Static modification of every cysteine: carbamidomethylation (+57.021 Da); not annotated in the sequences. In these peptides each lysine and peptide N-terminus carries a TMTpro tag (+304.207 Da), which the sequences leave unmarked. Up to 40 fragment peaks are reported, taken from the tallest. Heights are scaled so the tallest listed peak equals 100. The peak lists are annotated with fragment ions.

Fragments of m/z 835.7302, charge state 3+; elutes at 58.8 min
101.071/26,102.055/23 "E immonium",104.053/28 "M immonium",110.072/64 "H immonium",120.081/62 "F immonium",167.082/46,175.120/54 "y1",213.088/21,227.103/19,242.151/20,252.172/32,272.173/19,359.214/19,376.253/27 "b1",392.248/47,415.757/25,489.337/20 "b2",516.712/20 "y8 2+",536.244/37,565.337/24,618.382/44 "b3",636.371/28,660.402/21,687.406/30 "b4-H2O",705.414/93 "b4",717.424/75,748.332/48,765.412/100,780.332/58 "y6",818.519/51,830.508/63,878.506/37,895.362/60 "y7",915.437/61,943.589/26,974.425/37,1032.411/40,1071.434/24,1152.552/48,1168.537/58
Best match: ALESLMTEFFHDCTTNER
Posterior probability: 0.90
Other contenders: none
PTMs: only the fixed ones | Calculated monoisotopic mass: 2504.1637 Da | Error: +2.0 ppm | Intensity explained: 36% | Cleavages seen: 8 of 17 | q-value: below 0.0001

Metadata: Source species: Mus musculus. Conditions of this sample: material: medial prefrontal cortex. Digestion protease: trypsin. Acquired on Orbitrap Fusion Lumos.